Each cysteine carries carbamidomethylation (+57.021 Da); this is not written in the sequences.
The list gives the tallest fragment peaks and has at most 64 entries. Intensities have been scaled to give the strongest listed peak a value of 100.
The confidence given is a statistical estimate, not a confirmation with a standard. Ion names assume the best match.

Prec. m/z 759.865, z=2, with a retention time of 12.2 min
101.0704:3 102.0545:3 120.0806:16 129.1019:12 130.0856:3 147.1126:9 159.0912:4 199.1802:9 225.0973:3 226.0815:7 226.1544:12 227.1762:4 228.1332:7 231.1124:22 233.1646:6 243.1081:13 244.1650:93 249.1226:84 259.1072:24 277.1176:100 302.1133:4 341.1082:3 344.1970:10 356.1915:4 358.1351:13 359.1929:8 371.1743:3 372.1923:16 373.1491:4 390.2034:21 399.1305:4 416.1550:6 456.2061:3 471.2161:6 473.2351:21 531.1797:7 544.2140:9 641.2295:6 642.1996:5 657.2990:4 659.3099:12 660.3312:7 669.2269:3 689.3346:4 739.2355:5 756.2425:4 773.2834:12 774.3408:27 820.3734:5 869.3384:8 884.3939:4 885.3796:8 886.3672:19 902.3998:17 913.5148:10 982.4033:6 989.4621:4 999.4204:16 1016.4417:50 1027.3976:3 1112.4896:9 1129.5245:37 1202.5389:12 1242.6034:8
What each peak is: Q immonium (101.0704); a1 (102.0545); F immonium (120.0806); y1-H2O (129.1019); y1-NH3 (130.0856); y1 (147.1126); W immonium (159.0912); internal-IL-CO (199.1802); y2-H2O (226.1544); internal-IL (227.1762); internal-LN (228.1332); internal-NQ (243.1081); y2 (244.1650); a2 (249.1226); b2-H2O (259.1072); b2 (277.1176); internal-DW (302.1133); internal-LNQ (356.1915); internal-NQD (358.1351); y3 (359.1929); b3-H2O (372.1923); b3 (390.2034); internal-DWN (416.1550); y4-NH3 (456.2061); internal-LNQD (471.2161); y4 (473.2351); internal-DWND (531.1797); internal-NQDW (544.2140); y5 (659.3099); y6 (774.3408); y7-H2O (884.3939); y7-NH3 (885.3796); y7 (902.3998); y8-NH3 (999.4204); y8 (1016.4417); y9-NH3 (1112.4896); y9 (1129.5245); y10 (1242.6034)
Proposed sequence: EFILNQDWNDPK 99%
Formula: C69H99N17O22; Theoretical neutral mass: 1517.7151 Da; Intensity explained: 80%; Backbone bonds with an ion: 10 of 11; Order not fixed by the main ion series: E1-F2

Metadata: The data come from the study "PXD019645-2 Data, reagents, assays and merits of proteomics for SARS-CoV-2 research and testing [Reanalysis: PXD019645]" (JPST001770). Enzyme: trypsin. The instrument in this experiment was Orbitrap Fusion Lumos.